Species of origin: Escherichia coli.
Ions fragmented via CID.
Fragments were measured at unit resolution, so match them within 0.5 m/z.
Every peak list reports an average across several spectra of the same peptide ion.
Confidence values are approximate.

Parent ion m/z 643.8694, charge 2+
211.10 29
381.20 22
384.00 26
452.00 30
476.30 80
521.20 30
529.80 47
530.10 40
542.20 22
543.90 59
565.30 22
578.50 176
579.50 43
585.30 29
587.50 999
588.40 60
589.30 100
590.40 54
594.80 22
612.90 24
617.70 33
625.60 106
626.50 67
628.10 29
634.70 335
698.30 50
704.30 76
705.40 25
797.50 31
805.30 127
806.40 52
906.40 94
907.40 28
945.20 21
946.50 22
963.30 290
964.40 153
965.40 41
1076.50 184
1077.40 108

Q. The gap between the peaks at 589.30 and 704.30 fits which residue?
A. Taking the difference yields 115.00, in agreement with aspartate (D), residue mass 115.03.

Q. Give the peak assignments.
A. y(4) at 476.30; y(5) +I at 589.30; y(6) +D at 704.30; y(7) +T at 805.30; y(8) +T at 906.40; y(9) +G at 963.30; y(10) +L at 1076.50; y(11)^2 +P at 587.50; b(2) +IP at 211.10; b(4) +LG at 381.20; b(7) +TTD at 698.30; y(9)-NH3 at 946.50; y(11)-H2O^2 at 578.50; b(6)-H2O at 565.30; precursor-H2O^2 at 634.70; y(6) M+1 at 705.40; y(7) M+1 at 806.40; y(8) M+1 at 907.40; y(9) M+1 at 964.40; y(10) M+1 at 1077.40

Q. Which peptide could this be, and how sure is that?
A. IPLGTTDITLSR 0.99

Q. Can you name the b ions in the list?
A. b2, b4 and b7.

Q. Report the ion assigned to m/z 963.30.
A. Ion y(9) is the peak at m/z 963.30: the last 9 residues (GTTDITLSR), charge 1+.